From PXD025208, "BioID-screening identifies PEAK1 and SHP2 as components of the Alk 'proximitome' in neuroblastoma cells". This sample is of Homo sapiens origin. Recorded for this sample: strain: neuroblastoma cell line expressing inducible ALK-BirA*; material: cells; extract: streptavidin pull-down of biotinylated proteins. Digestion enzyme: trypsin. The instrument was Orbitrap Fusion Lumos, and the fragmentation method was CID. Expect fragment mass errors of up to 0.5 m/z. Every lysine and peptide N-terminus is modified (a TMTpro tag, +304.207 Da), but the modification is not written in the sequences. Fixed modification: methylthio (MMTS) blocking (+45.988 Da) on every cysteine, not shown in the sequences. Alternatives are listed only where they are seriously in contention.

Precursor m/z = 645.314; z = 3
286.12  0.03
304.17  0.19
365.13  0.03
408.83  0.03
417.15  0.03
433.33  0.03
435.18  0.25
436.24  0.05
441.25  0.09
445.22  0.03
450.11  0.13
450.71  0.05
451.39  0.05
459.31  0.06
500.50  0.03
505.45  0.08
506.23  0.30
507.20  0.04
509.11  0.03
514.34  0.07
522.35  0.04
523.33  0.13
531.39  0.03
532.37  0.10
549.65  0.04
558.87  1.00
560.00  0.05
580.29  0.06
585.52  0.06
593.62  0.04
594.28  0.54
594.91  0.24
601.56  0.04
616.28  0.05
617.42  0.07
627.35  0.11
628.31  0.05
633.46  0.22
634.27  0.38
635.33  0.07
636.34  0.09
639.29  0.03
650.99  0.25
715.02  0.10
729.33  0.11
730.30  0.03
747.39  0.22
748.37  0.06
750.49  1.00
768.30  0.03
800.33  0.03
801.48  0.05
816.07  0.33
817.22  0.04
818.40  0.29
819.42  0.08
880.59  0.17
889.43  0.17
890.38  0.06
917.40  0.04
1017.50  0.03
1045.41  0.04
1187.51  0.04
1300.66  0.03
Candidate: QFCSTQAALQAMER
Confidence: 0.99
Other possibilities: none
Modifications: only the fixed ones | Monoisotopic mass: 1932.9181 Da | Matched intensity: 75% | Bond coverage: 12 of 13 | Protein: Nuclear mitotic apparatus protein 1 (NUMA1, Q14980) | Neutral mass: 1932.920 Da
Matched peaks: b7(2+) 558.87 | b11(2+) 750.49 | b8(2+) 594.28 | y5 634.27 | b12(2+) 816.07 | y4 506.23 | y7 818.40 | b9(2+) 650.99 | y3 435.18 | y6 747.39 | y2 304.17 | b13(2+) 880.59 | y8 889.43 | b6(2+) 523.33 | b3 729.33 | b10(2+) 715.02 | y7 iso1 819.42 | y5 iso1 635.33 | y6 iso1 748.37 | y8 iso1 890.38 | b2 580.29 | y5-H2O 616.28 | b5 917.40 | y4 iso1 507.20 | b6 1045.41 | b8 1187.51 | b9 1300.66 | b1 433.33 | y9 1017.50 | y2-H2O 286.12 | y3-H2O 417.15 | y8(2+) 445.22